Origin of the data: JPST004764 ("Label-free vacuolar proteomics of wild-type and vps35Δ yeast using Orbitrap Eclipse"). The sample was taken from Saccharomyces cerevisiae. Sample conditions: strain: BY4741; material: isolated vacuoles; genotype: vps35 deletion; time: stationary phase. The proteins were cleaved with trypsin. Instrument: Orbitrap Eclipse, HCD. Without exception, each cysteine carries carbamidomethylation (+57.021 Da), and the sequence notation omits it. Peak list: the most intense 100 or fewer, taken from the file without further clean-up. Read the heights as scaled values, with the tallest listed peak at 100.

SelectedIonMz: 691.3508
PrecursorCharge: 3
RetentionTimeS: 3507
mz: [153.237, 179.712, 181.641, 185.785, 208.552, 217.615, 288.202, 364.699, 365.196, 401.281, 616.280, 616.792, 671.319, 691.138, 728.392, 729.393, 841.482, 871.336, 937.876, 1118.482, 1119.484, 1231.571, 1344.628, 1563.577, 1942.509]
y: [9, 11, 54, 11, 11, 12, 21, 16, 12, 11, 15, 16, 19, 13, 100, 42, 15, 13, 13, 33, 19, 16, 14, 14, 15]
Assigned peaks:
m/z 288.202: y2
m/z 728.392: y6
m/z 364.699: y6++
m/z 841.482: y7
m/z 671.319: b6
m/z 1118.482: b10
m/z 1231.571: b11
m/z 616.280: b11++
m/z 1344.628: b12
m/z 729.393: y6 isotope
m/z 1119.484: b10 isotope
Proposed peptide: DRNEGVFEGNIIPDIDLR, strong
Modified residues: none
Elemental formula: C89H142N26O31
Calculated monoisotopic mass: 2071.0334 Da
Matched intensity: 59%
Bonds covered: 5 of 17
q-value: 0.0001
Protein match: RNA polymerase I-specific transcription initiation factor RRN10 (RRN10, P38204)
Position in protein: 52-69
Organism: Saccharomyces cerevisiae
Precursor neutral mass: 2071.031 Da
Order not shown by the fragments: D1-V6, F7-N10, P13-D16, L17-R18